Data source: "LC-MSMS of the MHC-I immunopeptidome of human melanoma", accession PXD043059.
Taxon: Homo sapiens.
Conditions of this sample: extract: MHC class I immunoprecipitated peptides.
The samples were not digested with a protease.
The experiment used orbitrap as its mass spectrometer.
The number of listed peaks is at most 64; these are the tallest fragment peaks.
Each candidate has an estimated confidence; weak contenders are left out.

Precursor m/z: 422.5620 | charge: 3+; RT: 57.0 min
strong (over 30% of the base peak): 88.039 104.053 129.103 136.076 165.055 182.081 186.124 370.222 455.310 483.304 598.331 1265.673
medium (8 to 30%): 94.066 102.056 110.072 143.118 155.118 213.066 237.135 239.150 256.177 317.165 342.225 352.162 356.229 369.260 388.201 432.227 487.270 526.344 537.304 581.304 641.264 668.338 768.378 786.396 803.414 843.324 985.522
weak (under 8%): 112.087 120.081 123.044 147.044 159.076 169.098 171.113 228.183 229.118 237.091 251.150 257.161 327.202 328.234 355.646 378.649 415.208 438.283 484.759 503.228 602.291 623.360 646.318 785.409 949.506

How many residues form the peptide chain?
11 residues in total.

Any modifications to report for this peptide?
No, none to report.

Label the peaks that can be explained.
182.081 -> y1+ +Y; 537.304 -> y5+; 668.338 -> y6+ +M; 256.177 -> b2+ +RV; 370.222 -> b3+ +N; 483.304 -> b4+ +L; 598.331 -> b5+ +D; 786.396 -> b7+ +MG; 985.522 -> b9+ +KA; 239.150 -> b2-NH3+; 581.304 -> b5-NH3+; 768.378 -> b7-H2O+; 228.183 -> a2+; 342.225 -> a3+; 455.310 -> a4+; 1265.673 -> precursor+; 143.118 -> internal AV-CO; 171.113 -> internal AV; 186.124 -> internal GK; 229.118 -> internal LD; 257.161 -> internal GKA; 317.165 -> internal MGK; 327.202 -> internal VNL; 356.229 -> internal GKAV; 388.201 -> internal MGKA; 88.039 -> Imm-D; 104.053 -> Imm-M; 112.087 -> Imm-R-NH3; 136.076 -> Imm-Y

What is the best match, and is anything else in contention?
RVNLDMGKAVY
Estimated probability: 0.99

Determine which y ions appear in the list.
y1, y5 and y6.